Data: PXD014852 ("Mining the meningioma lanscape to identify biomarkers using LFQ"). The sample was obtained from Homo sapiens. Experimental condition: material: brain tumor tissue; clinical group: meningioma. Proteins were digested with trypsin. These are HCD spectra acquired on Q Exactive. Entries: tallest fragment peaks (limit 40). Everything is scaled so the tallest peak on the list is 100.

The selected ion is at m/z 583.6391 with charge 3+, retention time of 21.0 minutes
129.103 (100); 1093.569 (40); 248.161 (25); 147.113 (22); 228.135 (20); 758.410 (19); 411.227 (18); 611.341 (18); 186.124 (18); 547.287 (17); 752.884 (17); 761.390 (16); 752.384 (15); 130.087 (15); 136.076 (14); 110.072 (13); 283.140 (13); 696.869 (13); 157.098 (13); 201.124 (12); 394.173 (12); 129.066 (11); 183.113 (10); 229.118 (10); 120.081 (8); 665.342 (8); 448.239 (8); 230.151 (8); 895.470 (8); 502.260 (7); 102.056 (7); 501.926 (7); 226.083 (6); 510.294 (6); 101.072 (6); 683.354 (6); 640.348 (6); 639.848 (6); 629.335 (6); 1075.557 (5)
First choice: AGVENGKPTHFTVYTK
ID confidence: 99%
PTMs: none; Chemical formula: C79H121N21O24; Error: +3.5 ppm; Explained intensity: 90%; From protein: Filamin-B (FLNB, O75369); Protein positions: 858-873; Species: Homo sapiens; Measured neutral mass: 1747.895 Da; Order not fixed by the main ion series: A1-G2, G6-K7, P8-T9
Peak identities:
129.103 (100) <y1-H2O>; 1093.569 (40) <y9>; 248.161 (25) <y2>; 147.113 (22) <y1>; 228.135 (20) <b3>; 758.410 (19) <y6>; 411.227 (18) <y3>; 611.341 (18) <y5>; 186.124 (18) <int GK>; 547.287 (17) <y9++>; 752.884 (17) <y13-NH3++>; 761.390 (16) <y13++>; 752.384 (15) <y13-H2O++>; 130.087 (15) <y1-NH3>; 136.076 (14) <Imm-Y>; 110.072 (13) <Imm-H>; 283.140 (13) <unknown>; 696.869 (13) <y12++>; 157.098 (13) <int GV>; 201.124 (12) <int TV>; 394.173 (12) <unknown>; 129.066 (11) <b2>; 183.113 (10) <int TV-H2O>; 229.118 (10) <int VE>; 120.081 (8) <Imm-F>; 665.342 (8) <unknown>; 448.239 (8) <y7++>; 230.151 (8) <y2-H2O>; 895.470 (8) <y7>; 502.260 (7) <unknown>; 102.056 (7) <Imm-E>; 501.926 (7) <unknown>; 226.083 (6) <unknown>; 510.294 (6) <y4>; 101.072 (6) <a2>; 683.354 (6) <int PTHFTV>; 640.348 (6) <y11++ M+1>; 639.848 (6) <y11++>; 629.335 (6) <unknown>; 1075.557 (5) <y9-H2O>